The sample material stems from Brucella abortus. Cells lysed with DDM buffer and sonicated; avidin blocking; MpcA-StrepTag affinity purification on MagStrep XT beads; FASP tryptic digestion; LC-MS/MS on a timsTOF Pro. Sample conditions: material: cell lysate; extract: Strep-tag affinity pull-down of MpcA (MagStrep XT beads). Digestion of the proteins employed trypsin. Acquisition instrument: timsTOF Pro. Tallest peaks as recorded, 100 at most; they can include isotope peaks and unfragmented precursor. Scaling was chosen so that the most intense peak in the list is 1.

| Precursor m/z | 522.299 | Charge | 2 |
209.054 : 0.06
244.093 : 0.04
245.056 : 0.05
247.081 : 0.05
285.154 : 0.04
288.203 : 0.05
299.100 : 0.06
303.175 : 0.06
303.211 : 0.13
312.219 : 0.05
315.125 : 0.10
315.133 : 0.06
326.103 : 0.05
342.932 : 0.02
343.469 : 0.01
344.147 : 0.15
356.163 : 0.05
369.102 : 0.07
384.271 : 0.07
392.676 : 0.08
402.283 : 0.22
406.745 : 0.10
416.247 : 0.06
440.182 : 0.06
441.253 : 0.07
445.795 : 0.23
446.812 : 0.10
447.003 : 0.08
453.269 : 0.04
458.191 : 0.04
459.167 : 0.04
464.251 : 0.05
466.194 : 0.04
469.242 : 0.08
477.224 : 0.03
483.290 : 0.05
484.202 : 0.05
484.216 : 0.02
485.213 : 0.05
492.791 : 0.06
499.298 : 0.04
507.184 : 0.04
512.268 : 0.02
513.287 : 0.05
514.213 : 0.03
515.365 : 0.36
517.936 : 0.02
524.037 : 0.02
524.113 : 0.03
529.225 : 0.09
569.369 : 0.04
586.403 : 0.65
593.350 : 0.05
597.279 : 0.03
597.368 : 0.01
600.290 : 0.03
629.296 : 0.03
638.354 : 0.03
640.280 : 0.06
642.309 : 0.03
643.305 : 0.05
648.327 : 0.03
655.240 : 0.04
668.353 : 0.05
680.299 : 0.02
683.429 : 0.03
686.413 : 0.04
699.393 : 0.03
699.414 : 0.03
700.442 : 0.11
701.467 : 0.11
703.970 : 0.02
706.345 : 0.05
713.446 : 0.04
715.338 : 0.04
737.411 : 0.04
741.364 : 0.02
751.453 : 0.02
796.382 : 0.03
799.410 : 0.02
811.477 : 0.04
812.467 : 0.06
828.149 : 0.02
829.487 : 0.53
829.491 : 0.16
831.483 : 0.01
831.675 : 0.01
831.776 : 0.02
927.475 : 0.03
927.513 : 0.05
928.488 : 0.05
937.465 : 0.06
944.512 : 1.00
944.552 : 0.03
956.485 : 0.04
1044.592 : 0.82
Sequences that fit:
- VDENALVKR: 99%
Modifications: none | Share of listed intensity explained: 42% | Source protein: Adenylate kinase (adk, Q57CS9) | Observed mass: 1042.583 Da
Matched peaks: 244.09 = int EN, 303.21 = y2+, 344.15 = b3+, 384.27 = y3-H2O+, 402.28 = y3+, 440.18 = b4-H2O+, 458.19 = b4+, 464.25 = y8-NH3++, 513.29 = precursor-H2O++, 515.37 = y4+, 529.23 = b5+, 569.37 = y5-NH3+, 586.40 = y5+, 642.31 = b6+, 683.43 = y6-NH3+, 700.44 = y6+, 741.36 = b7+, 811.48 = y7-H2O+, 812.47 = y7-NH3+, 829.49 = y7+, 927.48 = y8-NH3+, 944.51 = y8+